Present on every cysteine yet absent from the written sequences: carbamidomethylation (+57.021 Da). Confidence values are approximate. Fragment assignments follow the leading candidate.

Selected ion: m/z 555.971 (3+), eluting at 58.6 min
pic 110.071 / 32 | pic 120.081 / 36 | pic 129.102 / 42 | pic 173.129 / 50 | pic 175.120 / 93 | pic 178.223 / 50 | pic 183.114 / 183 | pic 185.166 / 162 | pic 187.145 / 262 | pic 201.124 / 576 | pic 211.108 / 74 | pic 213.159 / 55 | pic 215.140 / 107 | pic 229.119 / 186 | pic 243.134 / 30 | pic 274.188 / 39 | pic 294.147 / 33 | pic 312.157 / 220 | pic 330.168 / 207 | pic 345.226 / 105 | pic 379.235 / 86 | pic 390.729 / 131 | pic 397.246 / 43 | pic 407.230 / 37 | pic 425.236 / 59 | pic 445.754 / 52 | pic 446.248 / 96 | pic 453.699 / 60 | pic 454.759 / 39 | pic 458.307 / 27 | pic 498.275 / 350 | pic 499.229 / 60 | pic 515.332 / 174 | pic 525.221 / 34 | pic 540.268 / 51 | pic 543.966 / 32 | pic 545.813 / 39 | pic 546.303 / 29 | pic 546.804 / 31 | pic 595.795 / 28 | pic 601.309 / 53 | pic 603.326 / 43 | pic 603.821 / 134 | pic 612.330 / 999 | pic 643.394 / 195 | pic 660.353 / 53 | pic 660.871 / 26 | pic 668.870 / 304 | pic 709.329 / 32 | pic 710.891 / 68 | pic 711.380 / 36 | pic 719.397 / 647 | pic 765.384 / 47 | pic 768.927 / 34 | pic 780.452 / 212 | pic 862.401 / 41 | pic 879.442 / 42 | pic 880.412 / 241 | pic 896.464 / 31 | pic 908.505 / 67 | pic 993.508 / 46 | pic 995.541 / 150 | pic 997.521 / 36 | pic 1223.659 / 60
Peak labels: 175.12 (y1 +R), 274.19 (y2 +V), 345.23 (y3 +A), 458.31 (y4 +I), 515.33 (y5 +G), 643.39 (y6 +Q), 780.45 (y7 +H), 390.73 (y7(2+)), 908.51 (y8 +Q), 454.76 (y8(2+)), 995.54 (y9 +S), 498.28 (y9(2+)), 1223.66 (y11 +DL), 612.33 (y11(2+)), 668.87 (y12(2+) +L), 719.40 (y13(2+) +T), 768.93 (y14(2+) +V), 229.12 (b2 +EV), 330.17 (b3 +T), 446.25 (y8-17(2+)), 545.81 (y10-18(2+)), 546.30 (y10-17(2+)), 603.33 (y11-18(2+)), 603.82 (y11-17(2+)), 660.35 (y12-17(2+)), 710.89 (y13-17(2+)), 211.11 (b2-18), 312.16 (b3-18), 540.27 (b5-18), 595.80 (b11-18(2+)), 201.12 (a2), 187.15 (int. TL-28), 215.14 (int. TL), 110.07 (immonium H), 546.80 (y10-17(2+) M+1)
Peptide: EVTLDLSQHQGIAVR
ID confidence: 0.99
Monoisotopic mass: 1664.8846 Da | Share of listed intensity explained: 77% | Backbone bonds with an ion: 13 of 14 | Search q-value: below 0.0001 | Neutral mass: 1664.891 Da

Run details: Digest: trypsin. Recorded with HCD fragmentation (instrument: Orbitrap Fusion Lumos).